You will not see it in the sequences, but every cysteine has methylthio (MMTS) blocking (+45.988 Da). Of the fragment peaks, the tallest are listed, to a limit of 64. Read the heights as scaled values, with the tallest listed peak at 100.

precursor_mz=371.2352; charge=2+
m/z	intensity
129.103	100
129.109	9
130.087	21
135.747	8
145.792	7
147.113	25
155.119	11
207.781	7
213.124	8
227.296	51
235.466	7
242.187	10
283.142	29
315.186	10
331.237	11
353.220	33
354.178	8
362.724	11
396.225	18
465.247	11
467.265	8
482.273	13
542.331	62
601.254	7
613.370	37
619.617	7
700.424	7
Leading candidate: KAPNAIK
Estimated confidence: 0.99
Modifications: none
Formula: C33H60N10O9
Calculated mass: 740.4545 Da
Error: +1.8 ppm
Matched intensity: 66%
Bond coverage: 5 of 6
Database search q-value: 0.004
Order taken from the database: P3-N4
Peak annotations: 147.113 (y1 +K) | 331.237 (y3 +AI) | 542.331 (y5 +PN) | 613.370 (y6 +A) | 482.273 (b5) | 129.103 (y1-H2O) | 130.087 (y1-NH3) | 242.187 (y2-H2O) | 465.247 (b5-NH3) | 362.724 (parent-NH3²⁺) | 283.142 (APN internal) | 354.178 (APNA internal) | 396.225 (PNAI internal)

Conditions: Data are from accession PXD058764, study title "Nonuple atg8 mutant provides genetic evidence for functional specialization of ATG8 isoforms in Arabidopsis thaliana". Sample origin: Arabidopsis thaliana. Conditions of this sample: strain: Col-0; material: seedlings, 7-day-old; extract: streptavidin pull-down of biotinylated proteins, on-bead trypsin digest. Cleaved with trypsin. Fragmentation by HCD; spectra measured on Orbitrap Exploris 480.